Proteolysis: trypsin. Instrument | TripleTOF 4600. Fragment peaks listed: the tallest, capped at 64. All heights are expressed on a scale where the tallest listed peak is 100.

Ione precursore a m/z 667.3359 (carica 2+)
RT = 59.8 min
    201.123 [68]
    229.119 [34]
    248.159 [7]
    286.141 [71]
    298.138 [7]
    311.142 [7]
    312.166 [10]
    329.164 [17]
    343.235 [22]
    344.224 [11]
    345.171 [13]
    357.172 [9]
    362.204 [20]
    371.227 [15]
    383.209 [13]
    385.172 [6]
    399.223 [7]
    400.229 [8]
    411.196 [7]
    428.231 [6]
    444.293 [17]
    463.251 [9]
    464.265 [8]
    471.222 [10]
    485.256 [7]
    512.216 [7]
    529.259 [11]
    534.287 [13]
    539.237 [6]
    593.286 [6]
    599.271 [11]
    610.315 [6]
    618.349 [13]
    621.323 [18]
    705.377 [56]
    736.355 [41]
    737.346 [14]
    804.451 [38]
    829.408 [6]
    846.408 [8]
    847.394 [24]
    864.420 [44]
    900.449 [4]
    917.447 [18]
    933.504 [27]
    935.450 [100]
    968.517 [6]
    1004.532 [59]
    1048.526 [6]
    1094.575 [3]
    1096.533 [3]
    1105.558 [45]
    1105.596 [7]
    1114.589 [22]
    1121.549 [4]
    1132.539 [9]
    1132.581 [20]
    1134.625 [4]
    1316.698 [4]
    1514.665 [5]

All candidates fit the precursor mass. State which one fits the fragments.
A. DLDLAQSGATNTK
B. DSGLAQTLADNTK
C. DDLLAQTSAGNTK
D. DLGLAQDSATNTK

Result: D, DLGLAQDSATNTK.

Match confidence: firm
Fragment matches: 935.450: y9+, 286.141: b3+, 201.123: a2+, 1105.558: y11+, 864.420: y8+, 736.355: y7+, 229.119: b2+, 847.394: y8-NH3+, 362.204: y3+, 917.447: y9-H2O+, 621.323: y6+, 371.227: a4+, 345.171: y3-NH3+, 534.287: y5+, 463.251: y4+, 846.408: y8-H2O+, 399.223: b4+, 248.159: y2+, 1048.526: y10+